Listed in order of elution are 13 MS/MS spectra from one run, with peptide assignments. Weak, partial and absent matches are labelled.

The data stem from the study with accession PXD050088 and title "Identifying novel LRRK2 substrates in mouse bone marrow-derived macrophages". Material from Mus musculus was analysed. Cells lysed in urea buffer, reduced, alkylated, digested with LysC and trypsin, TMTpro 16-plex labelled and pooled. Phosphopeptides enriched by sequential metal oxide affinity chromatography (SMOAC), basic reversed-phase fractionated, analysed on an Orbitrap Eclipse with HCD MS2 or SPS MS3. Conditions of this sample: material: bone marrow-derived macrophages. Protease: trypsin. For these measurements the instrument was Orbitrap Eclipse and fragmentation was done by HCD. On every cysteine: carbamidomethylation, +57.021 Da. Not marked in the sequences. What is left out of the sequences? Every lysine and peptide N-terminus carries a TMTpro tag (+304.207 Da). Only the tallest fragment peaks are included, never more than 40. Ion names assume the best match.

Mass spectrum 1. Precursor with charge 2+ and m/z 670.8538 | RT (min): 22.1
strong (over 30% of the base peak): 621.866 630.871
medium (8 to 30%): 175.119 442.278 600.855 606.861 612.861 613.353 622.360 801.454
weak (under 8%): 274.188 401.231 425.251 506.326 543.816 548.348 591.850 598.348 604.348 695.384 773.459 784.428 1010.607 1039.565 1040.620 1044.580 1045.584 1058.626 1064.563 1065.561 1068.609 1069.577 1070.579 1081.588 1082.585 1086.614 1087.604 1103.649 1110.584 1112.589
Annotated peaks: y1 at 175.119, y2 at 274.188, y4 at 442.278, b2 at 548.348, y4-NH3 at 425.251, y7-H3PO4 at 695.384, b5-H3PO4 at 801.454, b5-H3PO4(2+) at 401.231, b8-H3PO4 at 1068.609, parent-H3PO4(2+) at 621.866
Assignment: SRPSS(ph)PAVR [fairly high]; or SRPS(ph)SPAVR [very low]
Mods: phosphorylation on S5
Precursor error: -0.3 ppm

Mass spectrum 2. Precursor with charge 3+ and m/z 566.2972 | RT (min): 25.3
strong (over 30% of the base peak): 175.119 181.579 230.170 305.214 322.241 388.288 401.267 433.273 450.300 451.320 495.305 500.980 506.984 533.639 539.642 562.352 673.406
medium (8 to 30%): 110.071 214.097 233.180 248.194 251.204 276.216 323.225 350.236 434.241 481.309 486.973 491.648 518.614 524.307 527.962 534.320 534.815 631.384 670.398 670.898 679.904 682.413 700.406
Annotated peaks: y1 at 451.320, y4(2+) at 401.267, b2 at 562.352, b3-H3PO4 at 631.384, parent-H3PO4(3+) at 533.639, intact tag at 305.214
Assignment: RTS(ph)S(ph)PPRK [low]; or RT(ph)SS(ph)PPRK [very low]

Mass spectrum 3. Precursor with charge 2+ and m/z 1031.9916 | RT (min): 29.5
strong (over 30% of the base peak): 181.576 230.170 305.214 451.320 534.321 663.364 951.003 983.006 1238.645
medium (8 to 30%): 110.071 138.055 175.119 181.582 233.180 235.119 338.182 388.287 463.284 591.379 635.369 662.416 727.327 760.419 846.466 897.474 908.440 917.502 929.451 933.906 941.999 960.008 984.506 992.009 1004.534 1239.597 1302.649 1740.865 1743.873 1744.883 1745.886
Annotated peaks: y1 at 451.320, b2 at 463.284, b3 at 534.321, b4 at 663.364, b5 at 760.419, b6 at 897.474, b7 at 984.506, y3-CH4SO at 591.379, y4-CH4SO at 662.416, y10-H3PO4 at 1302.649, b10-H3PO4 at 1239.597, a4 at 635.369, parent-H3PO4(2+) at 983.006, imm H at 110.071, intact tag at 305.214
Assignment: GTAEPHSAS(ph)DAGM(ox)K [fairly high]; or GTAEPHS(ph)ASDAGM(ox)K [very low]
Mods: phosphorylation on S9 and oxidation on M13
Precursor error: -0.1 ppm

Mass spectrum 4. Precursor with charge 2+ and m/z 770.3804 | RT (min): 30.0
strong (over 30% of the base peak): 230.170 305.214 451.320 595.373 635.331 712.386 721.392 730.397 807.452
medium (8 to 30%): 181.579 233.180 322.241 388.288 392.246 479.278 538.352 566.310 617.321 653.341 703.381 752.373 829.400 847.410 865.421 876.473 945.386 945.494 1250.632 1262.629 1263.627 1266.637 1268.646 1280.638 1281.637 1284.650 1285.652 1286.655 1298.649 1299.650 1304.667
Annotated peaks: y1 at 451.320, y2 at 538.352, y3 at 595.373, y5 at 807.452, b1 at 392.246, b2 at 479.278, b3 at 566.310, b6 at 945.386, y6-H3PO4 at 876.473, b4-H3PO4 at 635.331, b6-H3PO4 at 847.410, parent-H3PO4(2+) at 721.392, intact tag at 305.214
Assignment: SSSS(ph)PDGSK [high]
Mods: phosphorylation on S4
Precursor error: -0.8 ppm

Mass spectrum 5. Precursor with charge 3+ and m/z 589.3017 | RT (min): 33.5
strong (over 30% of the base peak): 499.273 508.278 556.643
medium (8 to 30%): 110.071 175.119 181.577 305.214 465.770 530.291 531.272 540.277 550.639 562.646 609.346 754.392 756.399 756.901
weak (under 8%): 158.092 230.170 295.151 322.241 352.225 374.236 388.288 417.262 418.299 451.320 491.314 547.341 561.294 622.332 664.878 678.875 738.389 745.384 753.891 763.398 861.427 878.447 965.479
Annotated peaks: y1 at 175.119, y5 at 609.346, y6 at 738.389, b1 at 418.299, b2 at 547.341, b3(2+) at 352.225, y1-NH3 at 158.092, y2-NH3 at 295.151, y8-H3PO4 at 878.447, y9-H3PO4 at 965.479, y10-H3PO4(2+) at 561.294, b6-H3PO4(2+) at 465.770, b7-H3PO4(2+) at 530.291, b9-H3PO4(2+) at 622.332, b10-H3PO4(2+) at 678.875, parent-H3PO4(3+) at 556.643, imm H at 110.071, intact tag at 305.214
Assignment: IERSAS(ph)EPSLHR [fairly high]; or IERS(ph)ASEPSLHR [very low]
Mods: phosphorylation on S6
Precursor error: -0.7 ppm

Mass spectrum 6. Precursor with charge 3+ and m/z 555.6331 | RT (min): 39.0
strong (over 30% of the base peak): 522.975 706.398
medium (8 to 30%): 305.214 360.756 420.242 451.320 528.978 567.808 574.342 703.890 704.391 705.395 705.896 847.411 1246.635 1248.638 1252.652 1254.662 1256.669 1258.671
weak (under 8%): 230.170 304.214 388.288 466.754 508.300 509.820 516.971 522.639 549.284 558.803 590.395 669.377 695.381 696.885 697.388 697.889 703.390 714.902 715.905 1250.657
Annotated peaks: y1 at 451.320, y2(2+) at 304.214, y3(2+) at 360.756, y7(2+) at 558.803, b1 at 420.242, b2 at 549.284, y2-NH3 at 590.395, y7-H3PO4(2+) at 509.820, y8-H3PO4(2+) at 574.342, b6-H3PO4 at 847.411, parent-H3PO4(3+) at 522.975, intact tag at 305.214
Assignment: DEGT(ph)GTLRK [low]; or DEGTGT(ph)LRK [low]

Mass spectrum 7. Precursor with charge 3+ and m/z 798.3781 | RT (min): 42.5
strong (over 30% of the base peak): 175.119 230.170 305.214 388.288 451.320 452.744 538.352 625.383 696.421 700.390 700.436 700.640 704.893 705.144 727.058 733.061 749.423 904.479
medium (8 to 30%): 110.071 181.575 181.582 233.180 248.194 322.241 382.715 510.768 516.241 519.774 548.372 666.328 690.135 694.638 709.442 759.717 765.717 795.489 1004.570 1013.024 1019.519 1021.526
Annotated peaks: y1 at 451.320, y2 at 538.352, y3 at 625.383, y4 at 696.421, y5 at 795.489, b4(2+) at 382.715, b6-H3PO4 at 904.479, b6-H3PO4(2+) at 452.744, parent-H3PO4(3+) at 765.717, intact tag at 305.214
Assignment: TSRDAS(ph)PSS(ph)SSAVASSK [very low]; or TSRDAS(ph)PS(ph)SSSAVASSK [very low]; or TSRDAS(ph)PSSS(ph)SAVASSK [very low]; or TSRDAS(ph)PSSSS(ph)AVASSK [very low]

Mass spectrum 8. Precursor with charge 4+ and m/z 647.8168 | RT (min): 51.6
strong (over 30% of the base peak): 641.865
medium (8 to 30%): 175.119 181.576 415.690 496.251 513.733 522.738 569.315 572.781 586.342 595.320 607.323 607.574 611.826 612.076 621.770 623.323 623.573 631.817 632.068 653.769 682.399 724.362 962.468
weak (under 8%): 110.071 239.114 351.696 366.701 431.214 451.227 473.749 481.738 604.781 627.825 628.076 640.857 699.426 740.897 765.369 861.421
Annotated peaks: y1 at 175.119, y5 at 586.342, y6 at 699.426, y13(2+) at 641.865, b4(2+) at 415.690, b6(2+) at 522.738, b8(2+) at 653.769, y5-NH3 at 569.315, y6-NH3 at 682.399, b4-H3PO4(2+) at 366.701, b6-H3PO4(2+) at 473.749, b6-H2O(2+) at 513.733, b8-H3PO4(2+) at 604.781, parent-H3PO4(4+) at 623.323, parent-CH4SO(4+) at 631.817, parent-H3PO4(4+) M+1 at 623.573, parent-CH4SO(4+) M+1 at 632.068
Assignment: S(ph)RSDVDM(ox)DPGSATAVLGPTRR [low]; or SRS(ph)DVDM(ox)DPGSATAVLGPTRR [very low]

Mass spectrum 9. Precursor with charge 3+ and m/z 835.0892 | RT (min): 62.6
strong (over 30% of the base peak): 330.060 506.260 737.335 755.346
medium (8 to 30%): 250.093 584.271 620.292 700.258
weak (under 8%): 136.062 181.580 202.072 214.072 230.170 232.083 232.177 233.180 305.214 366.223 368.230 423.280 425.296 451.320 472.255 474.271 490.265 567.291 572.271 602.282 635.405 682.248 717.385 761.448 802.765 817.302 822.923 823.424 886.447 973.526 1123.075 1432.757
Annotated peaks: y1 at 451.320, y3 at 635.405, b7(2+) at 567.291, b10 at 1432.757, b12(2+) at 822.923, y5-H3PO4 at 761.448, y7-H3PO4 at 973.526, intact tag at 305.214, b12(2+) M+1 at 823.424
Assignment: SPERTEEVLSPDGS(ph)PSK [fairly high]
Mods: phosphorylation on S14
Precursor error: -1.7 ppm

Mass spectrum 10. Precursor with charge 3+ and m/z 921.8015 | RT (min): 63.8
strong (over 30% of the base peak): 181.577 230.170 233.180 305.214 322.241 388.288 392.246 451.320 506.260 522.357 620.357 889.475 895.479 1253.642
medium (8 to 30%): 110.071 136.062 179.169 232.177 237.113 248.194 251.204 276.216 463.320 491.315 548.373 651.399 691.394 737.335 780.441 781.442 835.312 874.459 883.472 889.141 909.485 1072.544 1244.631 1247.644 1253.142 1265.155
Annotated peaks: y1 at 451.320, y2 at 522.357, y3 at 651.399, y4 at 780.441, y5 at 909.485, y6 at 1072.544, y8(2+) at 781.442, b1 at 392.246, b2 at 491.315, b3 at 620.357, b4 at 691.394, b7-H3PO4 at 874.459, a2 at 463.320, parent-H3PO4(3+) at 889.141, intact tag at 305.214
Assignment: SVEAGGS(ph)TEGKYEEEAK [fairly high]; or SVEAGGST(ph)EGKYEEEAK [very low]
Mods: phosphorylation on S7
Precursor error: -0.2 ppm

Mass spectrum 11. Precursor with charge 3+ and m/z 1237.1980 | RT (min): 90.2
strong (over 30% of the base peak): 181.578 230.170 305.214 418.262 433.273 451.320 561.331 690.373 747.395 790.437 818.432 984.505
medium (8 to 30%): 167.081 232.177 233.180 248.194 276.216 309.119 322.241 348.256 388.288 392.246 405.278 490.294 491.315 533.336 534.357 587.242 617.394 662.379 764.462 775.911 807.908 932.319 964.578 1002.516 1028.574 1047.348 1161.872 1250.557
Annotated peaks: y1 at 451.320, b1 at 433.273, b2 at 490.294, b3 at 561.331, b4 at 690.373, b5 at 747.395, b6 at 818.432, b8 at 1002.516, y2-CH4SO at 534.357, b8-H2O at 984.505, a1 at 405.278, a3 at 533.336, a4 at 662.379, a6 at 790.437, intact tag at 305.214
Assignment: QGAEGAPSPNYDDDDDERADDS(ph)LFM(ox)M(ox)K [low]; or QGAEGAPSPNY(ph)DDDDDERADDSLFM(ox)M(ox)K [very low]; or QGAEGAPS(ph)PNYDDDDDERADDSLFM(ox)M(ox)K [very low]

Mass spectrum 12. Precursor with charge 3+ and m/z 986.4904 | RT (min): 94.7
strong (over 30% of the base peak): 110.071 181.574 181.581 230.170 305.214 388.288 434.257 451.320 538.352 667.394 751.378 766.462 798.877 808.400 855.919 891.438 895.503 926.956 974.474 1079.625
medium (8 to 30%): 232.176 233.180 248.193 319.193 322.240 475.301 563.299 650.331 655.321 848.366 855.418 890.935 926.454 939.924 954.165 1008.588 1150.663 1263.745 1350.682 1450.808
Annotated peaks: y1 at 451.320, y2 at 538.352, y3 at 667.394, y4 at 766.462, y5 at 895.503, y6 at 1008.588, y7 at 1079.625, y8 at 1150.663, y9 at 1263.745, b1 at 434.257, b2 at 563.299, b3 at 650.331, b4 at 751.378, b5 at 808.400, b15(2+) at 939.924, b7-H3PO4 at 974.474, b10-H3PO4(2+) at 655.321, b13-H3PO4(2+) at 798.877, b14-H3PO4(2+) at 855.418, b15-H3PO4(2+) at 890.935, b16-H3PO4(2+) at 926.454, imm H at 110.071, intact tag at 305.214, b14-H3PO4(2+) M+1 at 855.919
Assignment: EESTGPS(ph)PTHTGELAAIEVESK [fairly high]; or EESTGPSPT(ph)HTGELAAIEVESK [very low]
Mods: phosphorylation on S7
Precursor error: -2.4 ppm

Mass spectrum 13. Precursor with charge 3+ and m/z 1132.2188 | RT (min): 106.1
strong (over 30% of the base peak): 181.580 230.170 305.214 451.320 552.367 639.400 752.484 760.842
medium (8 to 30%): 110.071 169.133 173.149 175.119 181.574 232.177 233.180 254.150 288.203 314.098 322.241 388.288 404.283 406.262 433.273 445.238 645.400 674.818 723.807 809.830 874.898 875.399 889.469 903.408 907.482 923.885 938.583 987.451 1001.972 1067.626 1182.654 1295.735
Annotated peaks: y1 at 451.320, y2 at 552.367, y3 at 639.400, y4 at 752.484, y6 at 938.583, y7 at 1067.626, y8 at 1182.654, y9 at 1295.735, b1 at 406.262, b5 at 987.451, b9(2+) at 723.807, b11(2+) at 809.830, b13(2+) at 923.885, b3-H3PO4 at 645.400, b5-H3PO4 at 889.469, b5-H3PO4(2+) at 445.238, b9-H3PO4(2+) at 674.818, b11-H3PO4(2+) at 760.842, b13-H3PO4(2+) at 874.898, b14-H3PO4(2+) at 903.408, internal-GPV at 254.150, intact tag at 305.214, b13-H3PO4(2+) M+1 at 875.399
Assignment: TRT(ph)EDSEQDGDLDGPVIDESVLSTK [fairly high]
Mods: phosphorylation on T3
Precursor error: +0.7 ppm